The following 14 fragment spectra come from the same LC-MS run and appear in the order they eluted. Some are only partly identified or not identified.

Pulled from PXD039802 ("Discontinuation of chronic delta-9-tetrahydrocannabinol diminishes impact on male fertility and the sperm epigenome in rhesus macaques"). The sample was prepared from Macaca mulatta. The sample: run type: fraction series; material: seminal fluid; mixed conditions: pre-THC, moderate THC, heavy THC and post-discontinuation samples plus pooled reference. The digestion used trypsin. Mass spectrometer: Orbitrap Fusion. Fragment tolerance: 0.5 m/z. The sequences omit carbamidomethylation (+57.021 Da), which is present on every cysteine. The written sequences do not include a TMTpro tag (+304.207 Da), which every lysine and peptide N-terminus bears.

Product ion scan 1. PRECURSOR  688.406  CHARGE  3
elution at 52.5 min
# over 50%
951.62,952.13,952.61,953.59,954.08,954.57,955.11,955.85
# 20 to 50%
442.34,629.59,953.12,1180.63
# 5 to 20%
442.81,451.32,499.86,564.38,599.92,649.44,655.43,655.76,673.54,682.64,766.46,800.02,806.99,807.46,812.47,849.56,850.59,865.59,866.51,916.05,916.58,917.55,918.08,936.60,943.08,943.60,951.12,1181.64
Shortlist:
  CTSIVAEDKK: 99%
Fragment assignments: [(442.34, "y2²⁺"), (1180.63, "b8"), (865.59, "b5"), (451.32, "y1"), (599.92, "y5²⁺"), (1181.64, "b8 isotope"), (682.64, "precursor-H2O³⁺"), (499.86, "y3²⁺"), (806.99, "b9²⁺"), (766.46, "b4"), (866.51, "b5 isotope"), (649.44, "y6²⁺"), (564.38, "y4²⁺"), (800.02, "y9²⁺"), (936.60, "b6")]

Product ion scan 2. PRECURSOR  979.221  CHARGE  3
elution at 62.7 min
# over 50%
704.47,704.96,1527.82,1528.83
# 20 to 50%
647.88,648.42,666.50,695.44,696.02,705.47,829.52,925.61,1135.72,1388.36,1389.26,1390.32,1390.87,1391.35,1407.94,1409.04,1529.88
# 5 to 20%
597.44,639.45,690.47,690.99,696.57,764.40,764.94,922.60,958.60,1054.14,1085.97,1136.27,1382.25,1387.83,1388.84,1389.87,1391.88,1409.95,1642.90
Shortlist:
  SQKQITIPSQEQEYSQK selected as M+1: 55%
  SQKQITIPSQ[+0.9840]EQEYSQK: 25%
  something unlisted: 20%
Deamidation and a 13C precursor both add about 1 Da.
Fragment assignments, taking the likeliest candidate: [(704.47, "b7²⁺"), (1527.82, "y10"), (1407.94, "b7"), (1390.87, "b7-NH3"), (647.88, "b6²⁺"), (666.50, "y3"), (1409.04, "b7 isotope"), (829.52, "y4"), (1389.87, "b7-H2O"), (597.44, "b5²⁺"), (764.40, "y10²⁺"), (958.60, "y5")]

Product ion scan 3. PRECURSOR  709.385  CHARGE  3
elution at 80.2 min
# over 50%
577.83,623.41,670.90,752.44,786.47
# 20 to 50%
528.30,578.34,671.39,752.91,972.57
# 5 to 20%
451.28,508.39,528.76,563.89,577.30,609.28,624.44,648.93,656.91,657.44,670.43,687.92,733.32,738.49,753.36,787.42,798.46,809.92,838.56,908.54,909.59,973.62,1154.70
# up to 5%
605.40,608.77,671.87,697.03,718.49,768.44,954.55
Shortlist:
  HWAVEQVWYN[+0.9840]GK: 99%
Fragment assignments: [(577.83, "b7²⁺"), (670.90, "b8²⁺"), (623.41, "y3"), (786.47, "y4"), (752.44, "b9²⁺"), (972.57, "y5"), (528.30, "b6²⁺"), (838.56, "b11²⁺"), (787.42, "y4 isotope"), (451.28, "y1"), (624.44, "y3 isotope"), (973.62, "y5 isotope"), (508.39, "y2"), (809.92, "b10²⁺"), (1154.70, "b7"), (798.46, "b4"), (768.44, "y4-H2O"), (605.40, "y3-H2O"), (954.55, "y5-H2O")]

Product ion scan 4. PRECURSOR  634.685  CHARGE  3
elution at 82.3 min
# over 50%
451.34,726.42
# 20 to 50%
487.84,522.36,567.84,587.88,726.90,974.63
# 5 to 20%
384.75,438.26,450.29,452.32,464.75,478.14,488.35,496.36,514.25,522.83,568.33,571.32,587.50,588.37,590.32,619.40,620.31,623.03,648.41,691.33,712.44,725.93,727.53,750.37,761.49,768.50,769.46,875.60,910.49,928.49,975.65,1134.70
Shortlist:
  TELLNVCMN[+0.9840]AK: 90%
Fragment assignments: [(451.34, "y1"), (726.42, "b10²⁺"), (487.84, "b6²⁺"), (567.84, "b7²⁺"), (522.36, "y2"), (974.63, "b6"), (464.75, "y5²⁺"), (768.50, "y4"), (875.60, "b5"), (928.49, "y5"), (761.49, "b4"), (975.65, "b6 isotope"), (1134.70, "b7"), (452.32, "y1 isotope"), (384.75, "y4²⁺"), (750.37, "y4-H2O"), (648.41, "b3"), (514.25, "y6²⁺"), (571.32, "y7²⁺"), (769.46, "y4 isotope"), (438.26, "b5²⁺")]

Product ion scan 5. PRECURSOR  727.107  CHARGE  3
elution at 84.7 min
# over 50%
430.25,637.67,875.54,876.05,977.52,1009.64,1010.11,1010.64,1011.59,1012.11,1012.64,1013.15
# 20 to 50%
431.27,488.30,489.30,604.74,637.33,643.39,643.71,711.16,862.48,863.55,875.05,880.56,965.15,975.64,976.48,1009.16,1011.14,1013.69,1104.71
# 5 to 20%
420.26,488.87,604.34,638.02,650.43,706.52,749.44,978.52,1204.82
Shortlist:
  DTEVLLVELKPGTR selected as M+1: 90%
Fragment assignments: [(430.25, "y4"), (875.05, "b10²⁺"), (862.48, "b5 or y5"), (975.64, "y6"), (488.30, "y6²⁺ or b6²⁺"), (431.27, "y4 isotope"), (1104.71, "y7"), (749.44, "b4"), (706.52, "y10-H2O²⁺"), (420.26, "b1")]

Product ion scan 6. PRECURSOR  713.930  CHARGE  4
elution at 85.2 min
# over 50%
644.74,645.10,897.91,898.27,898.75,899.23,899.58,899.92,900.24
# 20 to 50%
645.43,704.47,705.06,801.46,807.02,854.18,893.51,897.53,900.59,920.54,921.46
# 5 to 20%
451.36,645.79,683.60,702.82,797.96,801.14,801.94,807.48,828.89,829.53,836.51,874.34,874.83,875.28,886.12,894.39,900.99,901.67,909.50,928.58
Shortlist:
  ELEEDFIKNELKK selected as M+1: 70%
  something unlisted: 30%
Fragment assignments: [(645.10, "y8³⁺"), (920.54, "b5"), (921.46, "b5 isotope"), (807.02, "b8²⁺ or y12³⁺"), (893.51, "y7²⁺"), (451.36, "y1"), (928.58, "b10²⁺"), (836.51, "y6²⁺")]

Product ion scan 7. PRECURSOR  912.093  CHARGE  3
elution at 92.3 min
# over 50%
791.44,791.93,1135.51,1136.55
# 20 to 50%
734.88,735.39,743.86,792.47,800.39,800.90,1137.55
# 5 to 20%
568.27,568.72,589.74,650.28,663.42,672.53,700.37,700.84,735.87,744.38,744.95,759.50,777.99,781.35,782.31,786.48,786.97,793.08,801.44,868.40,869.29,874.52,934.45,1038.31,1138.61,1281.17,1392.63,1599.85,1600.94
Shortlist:
  MHSVN[+0.9840]GYTFGSLPGLSMCAEDR: 85%
  something unlisted: 15%
Fragment assignments: [(1135.51, "y10"), (1136.55, "y10 isotope"), (791.44, "b12-H2O²⁺"), (800.39, "b12²⁺"), (734.88, "b11-H2O²⁺"), (743.86, "b11²⁺"), (868.40, "y7"), (568.27, "y10²⁺"), (869.29, "y7 isotope"), (759.50, "b4"), (1392.63, "y13"), (650.28, "y5"), (934.45, "b15²⁺"), (874.52, "b5"), (1599.85, "b12"), (700.37, "b10²⁺"), (781.35, "y6")]

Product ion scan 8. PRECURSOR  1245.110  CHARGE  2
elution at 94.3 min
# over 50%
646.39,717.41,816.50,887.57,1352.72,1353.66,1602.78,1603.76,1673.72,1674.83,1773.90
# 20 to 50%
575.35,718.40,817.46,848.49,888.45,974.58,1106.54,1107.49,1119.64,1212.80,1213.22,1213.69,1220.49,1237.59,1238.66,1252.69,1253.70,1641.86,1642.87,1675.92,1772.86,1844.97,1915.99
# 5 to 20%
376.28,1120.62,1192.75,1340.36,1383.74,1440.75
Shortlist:
  AAQAAVASYN[+0.9840]MGSNSLYYFR: 99%
Fragment assignments: [(1674.83, "y14 isotope"), (816.50, "b6"), (1352.72, "y11"), (1673.72, "y14"), (717.41, "b5"), (1353.66, "y11 isotope"), (887.57, "b7"), (646.39, "b4"), (1602.78, "y13"), (1237.59, "y10"), (1119.64, "b9-H2O"), (1252.69, "b10"), (575.35, "b3"), (974.58, "b8"), (817.46, "b6 isotope"), (1106.54, "y9"), (1772.86, "y15"), (848.49, "y6"), (718.40, "b5 isotope"), (888.45, "b7 isotope"), (1641.86, "b14"), (1253.70, "b10 isotope"), (1220.49, "y10-NH3"), (1107.49, "y9 isotope"), (1642.87, "b14 isotope"), (1440.75, "b12"), (1383.74, "b11"), (376.28, "b1")]

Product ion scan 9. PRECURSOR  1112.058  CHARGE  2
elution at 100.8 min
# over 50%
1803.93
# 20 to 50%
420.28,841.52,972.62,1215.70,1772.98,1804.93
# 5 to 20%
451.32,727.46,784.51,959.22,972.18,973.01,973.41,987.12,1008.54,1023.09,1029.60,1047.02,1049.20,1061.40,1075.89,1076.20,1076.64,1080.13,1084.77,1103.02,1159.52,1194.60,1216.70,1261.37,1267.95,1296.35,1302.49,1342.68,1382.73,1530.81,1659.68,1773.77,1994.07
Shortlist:
  N[+0.9840]SWGEEWGMGGYIK: 98%
Fragment assignments: [(1803.93, "y13"), (1804.93, "y13 isotope"), (420.28, "b1"), (1772.98, "b13"), (841.52, "y5"), (972.62, "y6"), (1215.70, "y8"), (1029.60, "y7"), (1008.54, "b6"), (451.32, "y1"), (1382.73, "b9"), (1659.68, "b12"), (1194.60, "b7"), (1530.81, "y11"), (1103.02, "precursor-H2O²⁺"), (784.51, "y4"), (727.46, "y3"), (1216.70, "y8 isotope")]

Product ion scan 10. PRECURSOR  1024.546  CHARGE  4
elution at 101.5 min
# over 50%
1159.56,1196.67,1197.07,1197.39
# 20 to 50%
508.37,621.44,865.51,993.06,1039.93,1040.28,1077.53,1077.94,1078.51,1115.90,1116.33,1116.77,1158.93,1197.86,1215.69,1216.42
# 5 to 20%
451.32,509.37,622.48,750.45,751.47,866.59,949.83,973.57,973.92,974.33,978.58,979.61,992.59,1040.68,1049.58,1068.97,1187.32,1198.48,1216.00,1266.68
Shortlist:
  WSGPLSLQEVDEQPQHPLHVTYAGAALDELGK selected as M+1: 85%
  something unlisted: 15%
Fragment assignments: [(1196.67, "b30³⁺"), (508.37, "y2"), (1158.93, "b29³⁺"), (1115.90, "b28³⁺"), (865.51, "y5"), (621.44, "y3"), (1077.53, "b27³⁺"), (750.45, "y4"), (866.59, "y5 isotope"), (509.37, "y2 isotope"), (978.58, "y6"), (451.32, "y1"), (979.61, "y6 isotope"), (949.83, "b22³⁺"), (622.48, "y3 isotope"), (1049.58, "y7"), (1068.97, "b16²⁺"), (751.47, "y4 isotope")]

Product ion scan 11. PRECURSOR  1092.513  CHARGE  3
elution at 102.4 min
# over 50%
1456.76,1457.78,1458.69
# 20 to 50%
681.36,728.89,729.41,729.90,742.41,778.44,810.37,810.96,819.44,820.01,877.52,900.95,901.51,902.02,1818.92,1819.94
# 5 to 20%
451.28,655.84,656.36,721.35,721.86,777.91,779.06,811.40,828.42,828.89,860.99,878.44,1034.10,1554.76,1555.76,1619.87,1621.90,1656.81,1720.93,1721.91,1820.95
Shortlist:
  DFNPVCGTDMITYPNECTLCMK selected as M+1: 70%
  DFN[+0.9840]PVCGTDMITYPNECTLCMK: 10%
  something unlisted: 20%
Deamidation and a 13C precursor both add about 1 Da.
Fragment assignments, taking the likeliest candidate: [(1456.76, "y9"), (1457.78, "y9 isotope"), (728.89, "y9²⁺"), (819.44, "b12-H2O²⁺"), (1818.92, "b13"), (1819.94, "b13 isotope"), (900.95, "b13-H2O²⁺"), (877.52, "b5"), (681.36, "b3"), (742.41, "y3"), (778.44, "b4"), (810.37, "y10²⁺"), (655.84, "b9²⁺"), (1554.76, "b11"), (777.91, "b11²⁺"), (1555.76, "b11 isotope"), (451.28, "y1"), (721.35, "b10²⁺"), (1619.87, "y10"), (860.99, "y11²⁺"), (828.42, "b12²⁺"), (1720.93, "y11"), (878.44, "b5 isotope")]

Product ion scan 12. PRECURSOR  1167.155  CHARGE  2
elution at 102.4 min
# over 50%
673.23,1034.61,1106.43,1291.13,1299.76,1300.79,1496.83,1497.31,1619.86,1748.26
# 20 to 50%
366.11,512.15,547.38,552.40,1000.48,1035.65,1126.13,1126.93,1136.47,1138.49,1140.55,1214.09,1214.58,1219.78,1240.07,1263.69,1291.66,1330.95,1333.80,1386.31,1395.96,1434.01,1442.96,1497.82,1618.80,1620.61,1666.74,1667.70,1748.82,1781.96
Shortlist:
  EIPAWVALDPAAQN[+0.9840]TK: 40%
  EIPAWVALDPAAQ[+0.9840]NTK: 20%
  something unlisted: 40%
Same sequence; the site is what is uncertain.
Fragment assignments, taking the likeliest candidate: [(1299.76, "b9"), (1034.61, "y7"), (1300.79, "b9 isotope"), (552.40, "y2"), (1333.80, "y10"), (1618.80, "y12"), (1000.48, "b6"), (547.38, "b2"), (1781.96, "b14"), (1035.65, "y7 isotope")]

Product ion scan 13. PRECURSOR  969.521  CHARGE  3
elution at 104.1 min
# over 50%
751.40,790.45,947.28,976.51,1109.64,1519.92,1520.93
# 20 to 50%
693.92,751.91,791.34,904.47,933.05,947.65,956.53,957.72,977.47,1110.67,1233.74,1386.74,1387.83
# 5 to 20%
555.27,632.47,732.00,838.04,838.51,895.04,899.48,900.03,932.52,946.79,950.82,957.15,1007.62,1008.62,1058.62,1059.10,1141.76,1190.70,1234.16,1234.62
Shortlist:
  DIVM[+15.9949]TQTPLSLPVTLGEPASISCR selected as M+1: 90%
Fragment assignments: [(790.45, "y7"), (976.51, "y9"), (1519.92, "b11"), (1520.93, "b11 isotope"), (1109.64, "b7"), (1386.74, "y13"), (1387.83, "y13 isotope"), (791.34, "y7 isotope"), (977.47, "y9 isotope"), (693.92, "y13²⁺"), (956.53, "b15-H2O²⁺"), (1110.67, "b7 isotope"), (1233.74, "b21-H2O²⁺"), (1008.62, "b6"), (1190.70, "y11"), (1058.62, "b17²⁺"), (900.03, "b14-H2O²⁺"), (899.48, "y17²⁺"), (632.47, "b3")]

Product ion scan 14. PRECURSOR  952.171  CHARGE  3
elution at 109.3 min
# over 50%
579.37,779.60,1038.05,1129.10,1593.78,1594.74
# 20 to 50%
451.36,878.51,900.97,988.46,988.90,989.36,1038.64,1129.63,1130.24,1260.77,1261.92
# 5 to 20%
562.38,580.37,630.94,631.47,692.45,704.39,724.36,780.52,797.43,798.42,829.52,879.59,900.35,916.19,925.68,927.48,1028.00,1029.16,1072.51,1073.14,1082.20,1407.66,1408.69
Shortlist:
  VVGGEDSTDNEWPWVVSIQK selected as M+1: 90%
Fragment assignments: [(579.37, "y2"), (1593.78, "b12"), (1129.10, "b18-H2O²⁺"), (1038.05, "b16²⁺"), (1594.74, "b12 isotope"), (779.60, "y4"), (988.46, "b15²⁺"), (451.36, "y1"), (1260.77, "y8"), (878.51, "y5"), (1261.92, "y8 isotope"), (630.94, "y8²⁺ or b10-H2O²⁺"), (780.52, "y4 isotope"), (580.37, "y2 isotope"), (797.43, "b12²⁺"), (879.59, "y5 isotope"), (704.39, "b11²⁺"), (692.45, "y3"), (1072.51, "b17-H2O²⁺"), (562.38, "y2-NH3"), (1407.66, "b11")]